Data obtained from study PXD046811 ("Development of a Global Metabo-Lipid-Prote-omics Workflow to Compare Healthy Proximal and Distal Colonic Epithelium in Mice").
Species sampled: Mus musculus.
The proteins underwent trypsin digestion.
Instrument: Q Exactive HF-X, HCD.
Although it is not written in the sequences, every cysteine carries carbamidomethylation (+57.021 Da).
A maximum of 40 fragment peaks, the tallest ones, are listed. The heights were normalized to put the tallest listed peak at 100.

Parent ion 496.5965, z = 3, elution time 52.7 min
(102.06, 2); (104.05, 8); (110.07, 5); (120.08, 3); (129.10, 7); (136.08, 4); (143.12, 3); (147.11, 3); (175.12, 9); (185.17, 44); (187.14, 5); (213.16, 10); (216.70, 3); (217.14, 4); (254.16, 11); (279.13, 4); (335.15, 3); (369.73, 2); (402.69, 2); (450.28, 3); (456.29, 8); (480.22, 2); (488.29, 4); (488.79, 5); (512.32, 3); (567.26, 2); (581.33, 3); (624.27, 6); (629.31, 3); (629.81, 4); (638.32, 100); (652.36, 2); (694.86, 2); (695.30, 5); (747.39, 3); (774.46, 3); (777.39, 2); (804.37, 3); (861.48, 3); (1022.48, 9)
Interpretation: VIPRPVMAGSSSMR (confidence 0.90)
Modifications: none; Molecular formula: C62H110N20O18S2; Bonds covered: 6 of 13; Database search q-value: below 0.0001; Source protein: von Willebrand factor A domain-containing protein 5A (Vwa5a, Q99KC8); Residues: 607-620; Taxon: Mus musculus; Measured neutral mass: 1486.768 Da; Order taken from the database: P3-R4, P5-A8, S10-M13
Interpreted peaks:
  638.32 y12(2+)
  185.17 a2
  254.16 internal PR
  213.16 b2
  175.12 y1
  1022.48 y10
  104.05 imm(M)
  624.27 y6
  629.81 y12-NH3(2+)
  629.31 y12-H2O(2+)
  450.28 internal PRPV
  567.26 y5
  694.86 y13(2+)
  652.36 internal PRPVMA